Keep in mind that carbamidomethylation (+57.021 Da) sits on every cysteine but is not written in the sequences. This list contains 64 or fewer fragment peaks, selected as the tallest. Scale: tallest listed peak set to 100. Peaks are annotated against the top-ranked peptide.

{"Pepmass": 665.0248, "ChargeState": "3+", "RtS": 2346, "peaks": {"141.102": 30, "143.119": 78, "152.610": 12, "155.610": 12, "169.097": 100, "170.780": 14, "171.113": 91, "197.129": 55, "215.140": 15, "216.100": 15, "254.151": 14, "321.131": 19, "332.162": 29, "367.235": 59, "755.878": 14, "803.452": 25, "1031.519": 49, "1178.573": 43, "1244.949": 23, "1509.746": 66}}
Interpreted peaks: {"int. PA": 169.097, "b2": 171.113, "a2": 143.119, "y13": 1509.746, "b4-H2O": 367.235, "int. VP": 197.129, "y9": 1031.519, "y10": 1178.573, "int. PA-CO": 141.102, "int. PAY": 332.162, "int. IT": 215.140}
Suggested sequence: AVITVPAYFNDAQRQATK [60%]; alternatively none of these [40%]

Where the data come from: Material from Saccharomyces cerevisiae was analysed. Sample details: strain: S288C (BY4741); material: cells; extract: anti-MYC immunoprecipitate. Protein cleavage by trypsin. Measurements were performed with Q Exactive HF as the instrument.